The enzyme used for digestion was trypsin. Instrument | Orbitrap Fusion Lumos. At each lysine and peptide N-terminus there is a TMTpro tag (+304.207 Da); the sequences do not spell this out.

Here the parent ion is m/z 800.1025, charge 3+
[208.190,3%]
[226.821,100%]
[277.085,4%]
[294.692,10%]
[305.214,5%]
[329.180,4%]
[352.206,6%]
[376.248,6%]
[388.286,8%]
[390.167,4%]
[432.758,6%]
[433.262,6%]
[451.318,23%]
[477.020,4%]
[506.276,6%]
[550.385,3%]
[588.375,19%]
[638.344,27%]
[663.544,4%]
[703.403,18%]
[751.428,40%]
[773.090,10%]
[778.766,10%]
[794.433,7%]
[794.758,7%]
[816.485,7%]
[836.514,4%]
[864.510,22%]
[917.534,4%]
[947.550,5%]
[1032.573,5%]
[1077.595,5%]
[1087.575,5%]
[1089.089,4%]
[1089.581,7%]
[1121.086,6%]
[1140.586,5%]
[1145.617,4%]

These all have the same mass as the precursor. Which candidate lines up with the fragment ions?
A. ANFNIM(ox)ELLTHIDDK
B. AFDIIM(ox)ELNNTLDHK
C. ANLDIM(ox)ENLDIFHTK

B. The matched b and y ions number 4 for A, 13 for B and 2 for C.

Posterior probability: 99%
Interpreted peaks: 451.32 [y1], 588.38 [y2], 294.69 [y2++], 703.40 [y3], 352.21 [y3++], 816.49 [y4], 917.53 [y5], 1145.62 [y7], 376.25 [b1], 638.34 [b3], 751.43 [b4], 864.51 [b5], 1140.59 [b7], 947.55 [b6-CH4SO], 836.51 [a5], 778.77 [precursor-CH4SO+++], 277.09 [M(ox)E internal], 329.18 [NTL internal], 390.17 [IM(ox)E internal], 305.21 [tag ion]